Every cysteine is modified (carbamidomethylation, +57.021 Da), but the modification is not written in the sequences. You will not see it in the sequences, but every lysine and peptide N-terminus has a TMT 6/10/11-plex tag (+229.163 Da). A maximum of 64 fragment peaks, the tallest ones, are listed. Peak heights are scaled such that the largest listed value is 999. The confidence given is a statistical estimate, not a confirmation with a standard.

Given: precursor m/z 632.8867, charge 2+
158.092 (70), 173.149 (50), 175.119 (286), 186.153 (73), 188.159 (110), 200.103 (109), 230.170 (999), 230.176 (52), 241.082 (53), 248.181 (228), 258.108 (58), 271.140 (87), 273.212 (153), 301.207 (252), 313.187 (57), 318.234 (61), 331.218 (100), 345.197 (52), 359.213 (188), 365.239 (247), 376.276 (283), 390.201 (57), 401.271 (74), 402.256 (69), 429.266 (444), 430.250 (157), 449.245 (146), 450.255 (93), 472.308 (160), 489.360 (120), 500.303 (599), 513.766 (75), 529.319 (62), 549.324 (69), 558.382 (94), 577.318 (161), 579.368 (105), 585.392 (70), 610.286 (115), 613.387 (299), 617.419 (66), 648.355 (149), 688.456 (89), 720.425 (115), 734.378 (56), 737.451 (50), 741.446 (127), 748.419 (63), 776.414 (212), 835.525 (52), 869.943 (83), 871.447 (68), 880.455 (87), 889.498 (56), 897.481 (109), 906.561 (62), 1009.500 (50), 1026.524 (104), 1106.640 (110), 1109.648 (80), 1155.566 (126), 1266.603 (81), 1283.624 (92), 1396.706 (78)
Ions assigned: 376.276 y1 +K, 489.360 y2 +I, 617.419 y3 +Q, 688.456 y4 +A, 835.525 y5 +F, 906.561 y6 +A, 359.213 b1 +E, 430.250 b2 +A, 577.318 b3 +F, 648.355 b4 +A, 776.414 b5 +Q, 889.498 b6 +I, 331.218 a1, 402.256 a2, 549.324 a3, 748.419 a5, 313.187 internal AQI, 230.170 whole tag
Peptide matches: {"EAFAQIK": "99%"}
Mods: only the fixed ones
Calculated mass: 1263.7593 Da
Share of listed intensity explained: 34%
Bond coverage: 6 of 6
Order not shown by the fragments: none

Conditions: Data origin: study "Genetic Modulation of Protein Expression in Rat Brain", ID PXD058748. Sample species: Rattus norvegicus. Conditions of this sample: material: whole brain. The digest was prepared with trypsin. Recorded with HCD fragmentation (instrument: Orbitrap Fusion).